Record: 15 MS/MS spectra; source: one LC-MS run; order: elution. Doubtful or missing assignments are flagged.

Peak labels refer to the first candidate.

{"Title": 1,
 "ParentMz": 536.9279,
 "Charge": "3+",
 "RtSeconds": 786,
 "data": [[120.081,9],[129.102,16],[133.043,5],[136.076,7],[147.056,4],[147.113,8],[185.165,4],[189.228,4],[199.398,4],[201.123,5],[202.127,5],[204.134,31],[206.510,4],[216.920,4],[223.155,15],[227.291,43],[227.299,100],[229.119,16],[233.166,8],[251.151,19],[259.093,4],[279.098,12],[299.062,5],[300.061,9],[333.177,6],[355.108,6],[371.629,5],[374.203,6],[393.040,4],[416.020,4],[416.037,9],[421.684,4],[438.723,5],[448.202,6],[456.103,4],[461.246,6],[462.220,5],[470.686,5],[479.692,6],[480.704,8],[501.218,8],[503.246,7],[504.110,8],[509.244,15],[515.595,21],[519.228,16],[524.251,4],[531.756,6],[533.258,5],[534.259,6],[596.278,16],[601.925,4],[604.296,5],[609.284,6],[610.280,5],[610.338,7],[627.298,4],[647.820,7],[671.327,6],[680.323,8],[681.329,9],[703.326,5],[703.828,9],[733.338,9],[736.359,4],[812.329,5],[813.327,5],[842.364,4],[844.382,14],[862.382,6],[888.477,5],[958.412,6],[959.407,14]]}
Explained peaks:
147.113  y(1) +K
204.134  y(2) +G
604.296  y(6)
733.338  y(7) +E
862.382  y(8) +E
736.359  y(13)++
251.151  b(2) +HL
610.338  b(5) +VIM[Oxidation]
374.203  b(6)++ +H
438.723  b(7)++ +E
503.246  b(8)++ +E
531.756  b(9)++ +G
596.278  b(10)++ +E
703.326  b(12)++ +VD
129.102  y(1)-H2O
223.155  a(2)
515.595  prec-CH4SO+++
703.828  b(12)++ 13C
Interpretation: HLVIM[Oxidation]HEEGEVDGK
ID confidence: confident, 99%
Calculated mass: 1607.7614 Da; Explained intensity: 28%; From protein: Vinculin (VCL, P18206); Termini: one end was not made by the enzyme; Residues the ladder does not order: V3-M5, V11-D12

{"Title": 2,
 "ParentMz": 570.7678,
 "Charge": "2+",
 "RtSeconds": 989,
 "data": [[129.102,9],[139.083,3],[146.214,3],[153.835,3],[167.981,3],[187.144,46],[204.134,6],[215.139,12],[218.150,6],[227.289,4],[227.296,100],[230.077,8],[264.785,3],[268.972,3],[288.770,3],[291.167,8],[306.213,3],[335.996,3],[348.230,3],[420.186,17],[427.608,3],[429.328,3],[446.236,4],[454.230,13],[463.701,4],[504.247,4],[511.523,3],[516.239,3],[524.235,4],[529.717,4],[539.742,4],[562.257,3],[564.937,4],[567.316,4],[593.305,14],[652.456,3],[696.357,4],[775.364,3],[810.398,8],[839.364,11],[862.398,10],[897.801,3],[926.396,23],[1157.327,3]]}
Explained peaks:
218.150  y(2) +AK
839.364  y(7)
420.186  y(7)++
926.396  y(8) +S
463.701  y(8)++
215.139  b(2) +TI
562.257  b(5) +SPM[Dioxidation]
129.102  y(1)-H2O
775.364  y(7)-CH4SO
862.398  y(8)-CH4SO
187.144  a(2)
Interpretation: TISPM[Dioxidation]VM[Oxidation]DAK
ID confidence: tentative, 40%

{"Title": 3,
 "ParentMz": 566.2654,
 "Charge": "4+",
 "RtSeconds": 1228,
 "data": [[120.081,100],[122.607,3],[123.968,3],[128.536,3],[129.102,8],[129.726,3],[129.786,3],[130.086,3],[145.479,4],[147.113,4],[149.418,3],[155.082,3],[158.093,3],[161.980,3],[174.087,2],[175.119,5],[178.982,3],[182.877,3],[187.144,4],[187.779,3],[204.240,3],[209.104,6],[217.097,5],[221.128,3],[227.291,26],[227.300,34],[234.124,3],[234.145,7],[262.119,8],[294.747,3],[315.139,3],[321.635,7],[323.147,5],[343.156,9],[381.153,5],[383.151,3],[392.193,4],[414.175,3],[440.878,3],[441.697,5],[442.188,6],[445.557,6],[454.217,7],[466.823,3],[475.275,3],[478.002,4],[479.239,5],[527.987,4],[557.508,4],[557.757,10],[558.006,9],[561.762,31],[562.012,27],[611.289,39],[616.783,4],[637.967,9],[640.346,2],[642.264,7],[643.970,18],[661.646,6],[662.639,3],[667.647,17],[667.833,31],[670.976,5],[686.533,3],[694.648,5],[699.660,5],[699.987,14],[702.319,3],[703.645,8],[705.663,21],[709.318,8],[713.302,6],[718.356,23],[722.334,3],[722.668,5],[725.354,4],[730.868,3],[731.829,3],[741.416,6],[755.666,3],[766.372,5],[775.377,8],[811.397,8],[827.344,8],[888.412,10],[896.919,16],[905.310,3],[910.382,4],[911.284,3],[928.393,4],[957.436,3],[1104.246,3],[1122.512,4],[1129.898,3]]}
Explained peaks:
147.113  y(1) +K
713.302  y(5)
827.344  y(6) +N
414.175  y(6)++
722.334  y(11)++
129.102  y(1)-H2O
130.086  y(1)-NH3
561.762  prec-H2O++++
562.012  prec-NH3++++
120.081  immonium F
Interpretation: ILEDNSFEQFVINYC[Carbamidomethyl]NEK
ID confidence: doubtful, 35%

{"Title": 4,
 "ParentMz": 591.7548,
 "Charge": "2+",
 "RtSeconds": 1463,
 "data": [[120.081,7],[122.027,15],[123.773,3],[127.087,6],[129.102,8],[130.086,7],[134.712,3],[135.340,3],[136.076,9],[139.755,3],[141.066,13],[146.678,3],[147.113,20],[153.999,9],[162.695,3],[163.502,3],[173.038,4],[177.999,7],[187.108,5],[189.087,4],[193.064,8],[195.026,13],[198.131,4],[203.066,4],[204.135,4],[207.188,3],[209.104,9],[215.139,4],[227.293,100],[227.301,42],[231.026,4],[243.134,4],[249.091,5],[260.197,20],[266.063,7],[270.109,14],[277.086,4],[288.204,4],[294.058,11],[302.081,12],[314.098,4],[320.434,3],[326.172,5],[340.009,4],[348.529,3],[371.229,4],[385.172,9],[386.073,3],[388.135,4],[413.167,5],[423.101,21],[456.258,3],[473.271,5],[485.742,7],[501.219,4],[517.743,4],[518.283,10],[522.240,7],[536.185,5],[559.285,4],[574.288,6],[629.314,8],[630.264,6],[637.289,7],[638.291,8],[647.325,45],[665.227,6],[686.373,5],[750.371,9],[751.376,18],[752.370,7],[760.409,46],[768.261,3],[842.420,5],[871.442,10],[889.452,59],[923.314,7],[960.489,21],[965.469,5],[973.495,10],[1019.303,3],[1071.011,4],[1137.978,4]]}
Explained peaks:
147.113  y(1) +K
260.197  y(2) +L
518.283  y(4) +EE
647.325  y(5) +E
760.409  y(6) +L
889.452  y(7) +E
960.489  y(8) +A
294.058  b(2) +C[Cysteinyl]A
423.101  b(3) +E
536.185  b(4) +L
665.227  b(5) +E
923.314  b(7) +EE
129.102  y(1)-H2O
130.086  y(1)-NH3
371.229  y(3)-H2O
629.314  y(5)-H2O
871.442  y(7)-H2O
195.026  a(1)
266.063  a(2)
388.135  int(EEE)
501.219  int(ELEE)
Interpretation: C[Cysteinyl]AELEEELK
ID confidence: fairly confident, 90%
Calculated mass: 1181.4944 Da; Explained intensity: 41%; From protein: Tropomyosin alpha-1 chain (TPM1, P09493); Residues the ladder does not order: none

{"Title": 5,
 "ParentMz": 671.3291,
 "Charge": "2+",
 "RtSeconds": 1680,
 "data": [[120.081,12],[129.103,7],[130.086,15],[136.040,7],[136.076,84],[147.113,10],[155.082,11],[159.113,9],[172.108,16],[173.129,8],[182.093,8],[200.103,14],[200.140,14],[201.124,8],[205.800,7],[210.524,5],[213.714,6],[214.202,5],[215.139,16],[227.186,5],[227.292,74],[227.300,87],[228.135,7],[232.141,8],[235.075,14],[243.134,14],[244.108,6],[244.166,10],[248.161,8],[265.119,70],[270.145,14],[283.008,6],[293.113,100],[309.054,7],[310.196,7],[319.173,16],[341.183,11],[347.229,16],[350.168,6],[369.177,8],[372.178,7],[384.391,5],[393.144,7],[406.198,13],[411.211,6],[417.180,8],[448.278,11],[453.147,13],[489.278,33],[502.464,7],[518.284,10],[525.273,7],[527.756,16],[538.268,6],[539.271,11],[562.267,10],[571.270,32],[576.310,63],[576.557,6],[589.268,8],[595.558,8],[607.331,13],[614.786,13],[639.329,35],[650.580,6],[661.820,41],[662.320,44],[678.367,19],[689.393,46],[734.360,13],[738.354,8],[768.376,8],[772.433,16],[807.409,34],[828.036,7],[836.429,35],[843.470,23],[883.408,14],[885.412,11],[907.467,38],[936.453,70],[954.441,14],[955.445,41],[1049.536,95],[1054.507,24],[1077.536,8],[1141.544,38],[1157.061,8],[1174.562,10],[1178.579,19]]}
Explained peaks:
232.141  y(2) +GR
319.173  y(3) +S
489.278  y(5) +GL
576.310  y(6) +S
689.393  y(7) +I
1054.507  y(10) +MAM[Dioxidation]
527.756  y(10)++
1141.544  y(11) +S
571.270  y(11)++
614.786  y(12)++ +S
201.124  b(2) +LS
562.267  y(11)-H2O++
270.145  b(3)-H2O
173.129  a(2)
662.320  prec-H2O++
453.147  int(SMAM[Dioxidation])
Interpretation: LSSMAM[Dioxidation]ISGLSGR
ID confidence: tentative, 55%
Other candidates: LSSM[Dioxidation]AMISGLSGR [doubtful, 35%]
Localization is not certain.
From protein: Myosin light chain kinase, smooth muscle (MYLK, Q15746)

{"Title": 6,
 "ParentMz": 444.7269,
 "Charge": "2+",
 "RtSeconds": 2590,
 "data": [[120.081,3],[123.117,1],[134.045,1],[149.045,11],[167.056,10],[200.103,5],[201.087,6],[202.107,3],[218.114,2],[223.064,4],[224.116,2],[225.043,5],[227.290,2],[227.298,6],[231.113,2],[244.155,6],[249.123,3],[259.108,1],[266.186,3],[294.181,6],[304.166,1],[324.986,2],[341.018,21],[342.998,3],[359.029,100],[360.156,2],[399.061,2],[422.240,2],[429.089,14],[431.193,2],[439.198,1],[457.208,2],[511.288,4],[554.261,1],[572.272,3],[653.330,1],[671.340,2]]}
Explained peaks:
218.114  y(2) +QA
511.288  y(5) +PPV
572.272  b(5)
671.340  b(6) +V
200.103  y(2)-H2O
201.087  y(2)-NH3
259.108  b(2)-H2O
360.156  b(3)-H2O
457.208  b(4)-H2O
554.261  b(5)-H2O
653.330  b(6)-H2O
249.123  a(2)
120.081  immonium F
Interpretation: EFTPPVQA
ID confidence: leaning, 75%

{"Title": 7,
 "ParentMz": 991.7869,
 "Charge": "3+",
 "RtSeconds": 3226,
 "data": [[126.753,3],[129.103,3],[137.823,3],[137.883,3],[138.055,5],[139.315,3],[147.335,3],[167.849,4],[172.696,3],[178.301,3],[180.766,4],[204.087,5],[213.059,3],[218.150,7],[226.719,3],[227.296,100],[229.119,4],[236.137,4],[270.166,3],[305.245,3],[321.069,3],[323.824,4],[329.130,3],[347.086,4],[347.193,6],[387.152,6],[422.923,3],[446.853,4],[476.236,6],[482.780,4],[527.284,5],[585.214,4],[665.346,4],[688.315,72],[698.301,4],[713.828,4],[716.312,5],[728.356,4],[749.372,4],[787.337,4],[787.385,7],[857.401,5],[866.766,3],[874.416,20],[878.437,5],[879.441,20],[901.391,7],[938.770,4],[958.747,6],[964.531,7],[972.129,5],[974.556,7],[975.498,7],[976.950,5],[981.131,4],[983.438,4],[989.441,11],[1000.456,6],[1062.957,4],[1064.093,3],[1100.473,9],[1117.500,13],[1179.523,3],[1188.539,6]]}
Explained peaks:
218.150  y(2) +AK
347.193  y(3) +E
476.236  y(4) +E
688.315  y(6) +PD
787.385  y(7) +V
874.416  y(8) +S
989.441  y(9) +N[Deamidated]
1117.500  y(10) +Q
1188.539  y(11) +A
387.152  b(3) +QEE
716.312  b(6) +ESL
901.391  b(8) +GQ
1000.456  b(9) +V
129.103  y(1)-H2O
1100.473  y(10)-NH3
585.214  b(5)-H2O
698.301  b(6)-H2O
983.438  b(9)-NH3
229.119  int(VE)
Interpretation: QEEESLGQVTDQVEVNAQN[Deamidated]SVPDEEAK
ID confidence: confident, 98%
Calculated mass: 2972.3371 Da; Explained intensity: 41%; From protein: Caldesmon (CALD1, Q05682); Residues the ladder does not order: Q1-E3, E4-L6, G7-Q8, T10-N16, P22-D23, A26-K27

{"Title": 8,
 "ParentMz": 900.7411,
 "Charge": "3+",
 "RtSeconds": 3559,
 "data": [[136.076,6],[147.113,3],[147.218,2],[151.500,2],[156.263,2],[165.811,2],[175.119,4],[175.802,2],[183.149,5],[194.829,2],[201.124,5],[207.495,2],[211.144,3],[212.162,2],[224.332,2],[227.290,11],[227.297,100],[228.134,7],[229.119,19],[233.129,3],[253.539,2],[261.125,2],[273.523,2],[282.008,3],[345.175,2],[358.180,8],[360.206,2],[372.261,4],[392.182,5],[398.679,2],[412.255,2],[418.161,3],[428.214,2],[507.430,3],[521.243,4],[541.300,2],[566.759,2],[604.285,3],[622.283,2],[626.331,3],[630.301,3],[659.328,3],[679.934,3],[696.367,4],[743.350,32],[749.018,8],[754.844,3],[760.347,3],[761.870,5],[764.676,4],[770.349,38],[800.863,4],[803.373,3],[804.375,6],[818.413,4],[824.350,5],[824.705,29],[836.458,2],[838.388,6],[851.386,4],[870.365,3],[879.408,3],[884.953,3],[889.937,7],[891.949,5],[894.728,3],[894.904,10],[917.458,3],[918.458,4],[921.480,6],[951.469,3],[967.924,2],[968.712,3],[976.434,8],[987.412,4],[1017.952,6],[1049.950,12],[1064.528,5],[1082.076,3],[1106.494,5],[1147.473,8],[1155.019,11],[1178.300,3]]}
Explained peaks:
175.119  y(1) +R
838.388  y(6)
951.469  y(7) +I
630.301  y(10)++ +NGH
743.350  y(12)++ +PE
800.863  y(13)++ +D
851.386  y(14)++ +T
894.904  y(15)++ +S
976.434  y(16)++ +Y
1049.950  y(17)++ +M[Oxidation]
1106.494  y(18)++ +I
1155.019  y(19)++ +P
770.349  y(19)+++
824.705  y(20)+++ +Y
229.119  b(2) +VE
392.182  b(3) +Y
967.924  y(16)-NH3++
1017.952  y(17)-CH4SO++
201.124  a(2)
879.408  prec-CH4SO+++
358.180  int(PIM[Oxidation])
521.243  int(YPIM[Oxidation])
136.076  immonium Y
Interpretation: VEYPIM[Oxidation]YSTDPENGHIFN[Deamidated]C[Carbamidomethyl]IQR
ID confidence: tentative, 55%
Other candidates: VEYPIM[Oxidation]YSTDPENGHIFNC[Carbamidomethyl]IQ[Deamidated]R [tentative, 40%]
Localization is not certain.
From protein: Glutathione S-transferase 3, mitochondrial (MGST3, O14880)

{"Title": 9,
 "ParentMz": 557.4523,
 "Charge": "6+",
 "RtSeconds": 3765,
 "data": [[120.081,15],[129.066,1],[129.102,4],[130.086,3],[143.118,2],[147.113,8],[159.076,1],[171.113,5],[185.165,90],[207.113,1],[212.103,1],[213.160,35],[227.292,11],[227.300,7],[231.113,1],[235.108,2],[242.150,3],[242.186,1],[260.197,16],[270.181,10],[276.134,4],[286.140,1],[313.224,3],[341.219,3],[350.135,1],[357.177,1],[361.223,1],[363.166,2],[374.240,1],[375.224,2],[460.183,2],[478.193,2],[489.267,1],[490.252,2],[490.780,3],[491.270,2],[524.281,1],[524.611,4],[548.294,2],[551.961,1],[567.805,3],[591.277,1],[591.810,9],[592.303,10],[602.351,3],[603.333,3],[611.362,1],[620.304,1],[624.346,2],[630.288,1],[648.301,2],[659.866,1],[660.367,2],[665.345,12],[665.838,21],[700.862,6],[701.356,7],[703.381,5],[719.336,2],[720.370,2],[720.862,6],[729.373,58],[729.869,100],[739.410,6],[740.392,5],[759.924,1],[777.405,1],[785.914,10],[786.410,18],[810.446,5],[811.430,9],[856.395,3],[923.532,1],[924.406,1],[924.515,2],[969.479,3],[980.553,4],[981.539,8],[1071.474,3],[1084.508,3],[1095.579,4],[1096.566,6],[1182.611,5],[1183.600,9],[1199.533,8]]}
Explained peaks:
611.362  y(4)
567.805  y(9)++
624.346  y(10)++ +L
659.866  y(11)++ +A
703.381  y(12)++ +S
759.924  y(13)++ +L
171.113  b(2) +VA
286.140  b(3) +D
357.177  b(4) +A
143.118  a(2)
660.367  y(11)++ 13C
Interpretation: VADALTNAVAHVDDM[Oxidation]PNALSALSDLHAHK[Carboxymethyl]LR
ID confidence: doubtful, 30%

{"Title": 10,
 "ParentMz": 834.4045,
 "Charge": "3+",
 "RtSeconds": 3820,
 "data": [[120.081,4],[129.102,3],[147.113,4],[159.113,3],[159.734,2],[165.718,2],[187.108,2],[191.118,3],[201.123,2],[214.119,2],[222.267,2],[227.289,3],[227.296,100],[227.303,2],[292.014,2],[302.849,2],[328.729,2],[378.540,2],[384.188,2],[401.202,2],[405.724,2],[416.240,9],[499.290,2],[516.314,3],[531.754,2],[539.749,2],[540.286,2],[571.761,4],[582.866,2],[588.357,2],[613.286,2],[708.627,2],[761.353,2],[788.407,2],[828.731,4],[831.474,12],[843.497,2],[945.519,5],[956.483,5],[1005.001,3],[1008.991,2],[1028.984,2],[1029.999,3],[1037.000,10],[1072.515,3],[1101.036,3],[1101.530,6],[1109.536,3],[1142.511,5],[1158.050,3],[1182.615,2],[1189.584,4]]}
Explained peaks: -
Interpretation: no confident match

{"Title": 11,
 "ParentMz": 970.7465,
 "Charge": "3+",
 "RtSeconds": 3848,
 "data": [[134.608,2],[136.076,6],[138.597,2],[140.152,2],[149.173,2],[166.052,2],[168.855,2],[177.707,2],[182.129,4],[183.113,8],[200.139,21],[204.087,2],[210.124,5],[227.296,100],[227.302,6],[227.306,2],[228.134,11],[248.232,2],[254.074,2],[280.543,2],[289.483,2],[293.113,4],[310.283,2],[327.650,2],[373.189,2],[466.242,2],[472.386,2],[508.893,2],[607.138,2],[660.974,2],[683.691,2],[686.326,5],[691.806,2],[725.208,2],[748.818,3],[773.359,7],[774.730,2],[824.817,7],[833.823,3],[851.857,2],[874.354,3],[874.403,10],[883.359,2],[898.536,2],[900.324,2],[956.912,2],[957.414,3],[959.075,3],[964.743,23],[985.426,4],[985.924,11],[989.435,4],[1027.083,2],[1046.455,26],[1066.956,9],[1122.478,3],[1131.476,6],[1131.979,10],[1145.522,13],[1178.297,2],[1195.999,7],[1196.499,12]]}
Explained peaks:
466.242  y(3) +YQR
686.326  y(5) +GY
773.359  y(6) +S
874.403  y(7) +T
989.435  y(8) +D
1046.455  y(9) +G
1145.522  y(10) +V
748.818  y(13)++ +D[Cation:Na]DV
956.912  y(17)++
985.426  y(18)++ +G
1066.956  y(19)++ +Y
1131.476  y(20)++ +E
1195.999  y(21)++ +E
228.134  b(2) +QV
1122.478  y(20)-H2O++
210.124  b(2)-H2O
373.189  b(3)-H2O
200.139  a(2)
964.743  prec-H2O+++
293.113  int(YE)
136.076  immonium Y
957.414  y(17)++ 13C
1131.979  y(20)++ 13C
1196.499  y(21)++ 13C
Interpretation: QVYEEEYGSSLEDDVVGDTSGYYQR plus a sodium ion in place of a proton (+21.982 Da), site not determined
ID confidence: fairly confident, 90%
From protein: Annexin A5 (ANXA5, P08758)

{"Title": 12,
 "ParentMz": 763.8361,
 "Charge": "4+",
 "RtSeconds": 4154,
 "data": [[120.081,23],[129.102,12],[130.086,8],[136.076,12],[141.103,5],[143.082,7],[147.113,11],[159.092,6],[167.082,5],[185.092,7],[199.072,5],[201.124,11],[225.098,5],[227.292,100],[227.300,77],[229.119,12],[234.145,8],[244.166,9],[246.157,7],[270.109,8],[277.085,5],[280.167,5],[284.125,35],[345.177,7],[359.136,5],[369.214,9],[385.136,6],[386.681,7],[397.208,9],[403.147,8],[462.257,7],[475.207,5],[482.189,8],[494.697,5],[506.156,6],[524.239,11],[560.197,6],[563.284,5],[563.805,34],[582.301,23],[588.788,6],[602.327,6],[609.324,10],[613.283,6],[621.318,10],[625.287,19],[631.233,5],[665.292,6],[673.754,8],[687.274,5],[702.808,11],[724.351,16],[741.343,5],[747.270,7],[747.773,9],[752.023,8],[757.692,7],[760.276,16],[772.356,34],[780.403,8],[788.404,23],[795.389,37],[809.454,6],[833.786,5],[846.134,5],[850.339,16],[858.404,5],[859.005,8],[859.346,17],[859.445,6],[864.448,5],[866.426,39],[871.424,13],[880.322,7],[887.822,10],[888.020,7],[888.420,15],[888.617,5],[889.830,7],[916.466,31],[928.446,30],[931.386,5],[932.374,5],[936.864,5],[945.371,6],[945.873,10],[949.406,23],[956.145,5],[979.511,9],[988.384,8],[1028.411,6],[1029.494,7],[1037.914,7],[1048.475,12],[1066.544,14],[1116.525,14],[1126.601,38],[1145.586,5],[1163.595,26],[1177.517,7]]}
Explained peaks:
147.113  y(1) +K
234.145  y(2) +S
462.257  y(4) +VE
609.324  y(5) +F
724.351  y(6) +D
795.389  y(7) +A
866.426  y(8) +A
979.511  y(9) +L
1066.544  y(10) +S
1163.595  y(11) +P
582.301  y(11)++
780.403  y(15)++
225.098  b(2) +SH
560.197  b(4) +C[Cysteinyl]I
631.233  b(5) +A
760.276  b(6) +E
859.346  b(7) +V
988.384  b(8) +E
494.697  b(8)++
673.754  b(11)++ +NDE
747.270  b(12)++ +M[Oxidation]
945.371  b(16)++
129.102  y(1)-H2O
130.086  y(1)-NH3
345.177  y(3)-H2O
1145.586  y(11)-H2O
880.322  b(15)-NH3++
936.864  b(16)-NH3++
1028.411  b(18)-H2O++
284.125  int(PAD)
369.214  int(PSLA)
397.208  int(PADL)
506.156  int(NDEM[Oxidation])
120.081  immonium F
747.773  b(12)++ 13C
945.873  b(16)++ 13C
Interpretation: SHC[Cysteinyl]IAEVENDEM[Oxidation]PADLPSLAADFVESK
ID confidence: fairly confident, 85%
Calculated mass: 3051.3148 Da; Explained intensity: 36%; From protein: Albumin (ALB, P02768); Residues the ladder does not order: S1-H2, C3-I4, N9-E11, P13-L16, V24-E25

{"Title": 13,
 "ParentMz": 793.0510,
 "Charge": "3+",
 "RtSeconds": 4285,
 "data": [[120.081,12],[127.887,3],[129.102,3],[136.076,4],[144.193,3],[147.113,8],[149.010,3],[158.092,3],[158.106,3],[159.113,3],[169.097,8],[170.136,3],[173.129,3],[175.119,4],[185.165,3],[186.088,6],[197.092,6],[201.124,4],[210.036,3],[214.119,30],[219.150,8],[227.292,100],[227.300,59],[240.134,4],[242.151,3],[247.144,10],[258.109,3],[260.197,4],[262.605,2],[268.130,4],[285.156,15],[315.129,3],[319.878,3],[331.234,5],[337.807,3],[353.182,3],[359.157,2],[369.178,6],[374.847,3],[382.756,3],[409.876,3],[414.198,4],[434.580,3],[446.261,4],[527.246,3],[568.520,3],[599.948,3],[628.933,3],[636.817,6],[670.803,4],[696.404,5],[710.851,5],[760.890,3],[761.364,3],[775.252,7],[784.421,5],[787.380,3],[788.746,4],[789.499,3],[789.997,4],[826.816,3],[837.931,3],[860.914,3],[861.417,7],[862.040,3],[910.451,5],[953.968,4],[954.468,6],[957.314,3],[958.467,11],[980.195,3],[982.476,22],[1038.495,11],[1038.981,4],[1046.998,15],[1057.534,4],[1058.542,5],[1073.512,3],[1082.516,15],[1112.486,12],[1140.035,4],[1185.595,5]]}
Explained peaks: -
Interpretation: unknown

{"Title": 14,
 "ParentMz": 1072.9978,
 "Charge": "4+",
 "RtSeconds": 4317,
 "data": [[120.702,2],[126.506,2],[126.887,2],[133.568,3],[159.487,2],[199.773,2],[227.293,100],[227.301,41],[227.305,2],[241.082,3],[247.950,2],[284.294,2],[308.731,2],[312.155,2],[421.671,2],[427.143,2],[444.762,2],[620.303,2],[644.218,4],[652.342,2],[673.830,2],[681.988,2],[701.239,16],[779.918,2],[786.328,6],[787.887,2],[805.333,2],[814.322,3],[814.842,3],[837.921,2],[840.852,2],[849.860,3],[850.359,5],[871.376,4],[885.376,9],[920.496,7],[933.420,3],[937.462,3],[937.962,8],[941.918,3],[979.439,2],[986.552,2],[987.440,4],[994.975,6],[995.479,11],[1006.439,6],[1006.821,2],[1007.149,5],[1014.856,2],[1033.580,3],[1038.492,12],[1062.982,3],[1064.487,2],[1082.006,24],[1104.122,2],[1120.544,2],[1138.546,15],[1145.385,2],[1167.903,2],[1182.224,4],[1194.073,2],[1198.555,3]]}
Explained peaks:
673.830  y(11)++
787.887  y(13)++ +EV
937.462  y(16)++ +EAV
994.975  y(17)++ +D
1038.492  y(18)++ +S
1082.006  y(19)++ +S
1138.546  y(20)++ +L
849.860  b(16)++
885.376  b(17)++ +A
941.918  b(18)++ +L
1006.439  b(19)++ +E
1062.982  b(20)++ +L
1194.073  y(21)-H2O++
427.143  b(4)-H2O
805.333  b(15)-H2O++
840.852  b(16)-H2O++
850.359  b(16)++ 13C
937.962  y(16)++ 13C
995.479  y(17)++ 13C
Interpretation: EGEELGEGERPEEDAAALELSSDEAVEVEEVIEESRAER isolated at M+2
ID confidence: fairly confident, 90%
Calculated mass: 4285.9470 Da; Explained intensity: 31%; From protein: Caveolae-associated protein 1 (CAVIN1, Q6NZI2); Residues the ladder does not order: E1-A16, E24-V26, E27-V28, E29-R39

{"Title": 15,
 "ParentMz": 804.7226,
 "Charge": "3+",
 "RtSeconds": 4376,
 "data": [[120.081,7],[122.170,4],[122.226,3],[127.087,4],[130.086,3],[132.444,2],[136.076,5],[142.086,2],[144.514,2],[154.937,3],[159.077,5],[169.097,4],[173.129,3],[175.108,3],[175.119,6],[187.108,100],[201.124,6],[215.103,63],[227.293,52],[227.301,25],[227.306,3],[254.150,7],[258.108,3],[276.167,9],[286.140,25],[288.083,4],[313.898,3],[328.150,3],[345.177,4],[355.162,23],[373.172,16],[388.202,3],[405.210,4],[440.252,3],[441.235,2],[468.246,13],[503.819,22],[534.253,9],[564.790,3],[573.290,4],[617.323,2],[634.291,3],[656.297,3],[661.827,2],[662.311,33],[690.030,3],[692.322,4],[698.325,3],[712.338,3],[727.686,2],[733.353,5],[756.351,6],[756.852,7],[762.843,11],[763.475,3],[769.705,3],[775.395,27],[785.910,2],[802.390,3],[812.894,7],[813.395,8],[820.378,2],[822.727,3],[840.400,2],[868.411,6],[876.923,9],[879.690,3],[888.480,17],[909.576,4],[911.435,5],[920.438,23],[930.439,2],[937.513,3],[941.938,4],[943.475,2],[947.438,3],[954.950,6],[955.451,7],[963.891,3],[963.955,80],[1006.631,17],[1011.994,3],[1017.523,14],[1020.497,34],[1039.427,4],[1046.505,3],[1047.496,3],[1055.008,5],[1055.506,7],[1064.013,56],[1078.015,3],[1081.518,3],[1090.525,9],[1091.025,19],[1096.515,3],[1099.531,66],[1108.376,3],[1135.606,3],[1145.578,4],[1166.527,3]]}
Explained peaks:
175.119  y(1) +R
276.167  y(2) +T
405.210  y(3) +E
534.253  y(4) +E
662.311  y(5) +Q
775.395  y(6) +L
388.202  y(6)++
888.480  y(7) +L
1017.523  y(8) +E
1145.578  y(9) +Q
692.322  y(11)++ +D[Cation:Na]T
756.351  y(12)++ +Q
812.894  y(13)++ +L
876.923  y(14)++ +Q
920.438  y(15)++ +S
963.955  y(16)++ +S
1020.497  y(17)++ +L
1064.013  y(18)++ +S
1099.531  y(19)++ +A
733.353  y(19)+++
215.103  b(2) +DV
286.140  b(3) +A
373.172  b(4) +S
573.290  b(6) +LS
1166.527  b(11)
868.411  y(14)-NH3++
911.435  y(15)-H2O++
954.950  y(16)-H2O++
955.451  y(16)-NH3++
1055.008  y(18)-H2O++
1055.506  y(18)-NH3++
1090.525  y(19)-H2O++
1091.025  y(19)-NH3++
355.162  b(4)-H2O
468.246  b(5)-H2O
187.108  a(2)
345.177  a(4)
159.077  int(AS)
173.129  int(SL-CO)
201.124  int(SL)
258.108  int(QE)
756.852  y(12)++ 13C
813.395  y(13)++ 13C
Interpretation: DVASLSSQLQDTQELLQEETR with a sodium ion in place of a proton (+21.982 Da); the site is not settled
ID confidence: fairly confident, 90%
From protein: Myosin-11 (MYH11, P35749)

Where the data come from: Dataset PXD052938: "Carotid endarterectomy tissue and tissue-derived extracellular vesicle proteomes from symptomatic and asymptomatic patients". Sample: Homo sapiens. The protease used was trypsin. Data were collected with HCD fragmentation on Orbitrap Exploris 480.